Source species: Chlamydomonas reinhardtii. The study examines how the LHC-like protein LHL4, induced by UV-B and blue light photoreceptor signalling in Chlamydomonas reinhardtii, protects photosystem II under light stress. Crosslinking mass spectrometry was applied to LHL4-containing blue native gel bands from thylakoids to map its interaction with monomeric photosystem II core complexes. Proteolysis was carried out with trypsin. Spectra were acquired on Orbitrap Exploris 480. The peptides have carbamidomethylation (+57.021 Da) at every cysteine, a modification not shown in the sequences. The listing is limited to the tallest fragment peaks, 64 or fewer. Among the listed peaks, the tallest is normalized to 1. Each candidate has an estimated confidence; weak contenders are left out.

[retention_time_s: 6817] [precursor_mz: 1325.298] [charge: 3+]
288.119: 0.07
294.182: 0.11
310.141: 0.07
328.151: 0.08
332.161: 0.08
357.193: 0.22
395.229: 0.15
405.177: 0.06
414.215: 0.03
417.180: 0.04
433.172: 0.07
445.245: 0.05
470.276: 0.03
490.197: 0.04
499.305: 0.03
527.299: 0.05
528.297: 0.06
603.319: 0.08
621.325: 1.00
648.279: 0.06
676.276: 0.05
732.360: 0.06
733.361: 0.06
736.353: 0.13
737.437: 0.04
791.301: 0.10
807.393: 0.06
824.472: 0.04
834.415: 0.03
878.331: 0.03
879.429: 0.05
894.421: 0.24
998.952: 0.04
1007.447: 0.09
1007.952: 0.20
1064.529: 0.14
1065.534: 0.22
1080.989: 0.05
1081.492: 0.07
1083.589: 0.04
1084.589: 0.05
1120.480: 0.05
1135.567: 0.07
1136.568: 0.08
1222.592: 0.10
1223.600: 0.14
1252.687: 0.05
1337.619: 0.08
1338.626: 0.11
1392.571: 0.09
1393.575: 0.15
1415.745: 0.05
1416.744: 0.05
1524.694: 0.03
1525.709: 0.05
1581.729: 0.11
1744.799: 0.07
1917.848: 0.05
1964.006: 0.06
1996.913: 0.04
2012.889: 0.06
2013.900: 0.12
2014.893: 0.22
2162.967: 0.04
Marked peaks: {"int. TGE": 288.119, "y2": 294.182, "int. PET-H2O": 310.141, "int. PET": 328.151, "int. PAY": 332.161, "b3": 357.193, "y3": 395.229, "int. FPGD": 417.180, "int. PGDY": 433.172, "int. PAYL": 445.245, "b4": 470.276, "int. PGDYG": 490.197, "a5": 499.305, "b5": 527.299, "y5-H2O": 603.319, "y5": 621.325, "int. PGDYGW": 676.276, "y6": 736.353, "b7": 737.437, "y7": 807.393, "b8": 824.472, "y8": 894.421, "y10": 1064.529, "b11": 1083.589, "b11 13C": 1084.589, "y11": 1135.567, "y11 13C": 1136.568, "y12": 1222.592, "y12 13C": 1223.600, "y13": 1337.619, "y13 13C": 1338.626, "y19": 2012.889, "y19 13C": 2013.900, "y19 13C2": 2014.893}
Sequence: GLWLGPLSGTTPAYLTGEFPGDYGWDSAGLSADPETFK
Estimated confidence: 90%
Mods: none | Chemical formula: C184H261N41O58 | Intensity explained: 66% | Cleavages seen: 17 of 37 | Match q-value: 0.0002 | Protein: Chlorophyll a-b binding protein, chloroplastic (Lhcb3, Q9ZSJ4) | Precursor neutral mass: 3972.872 Da | Order not shown by the fragments: G1-W3, P6-L7, G9-T11, P12-F19, P20-W25, G29-L30, P34-E35, F37-K38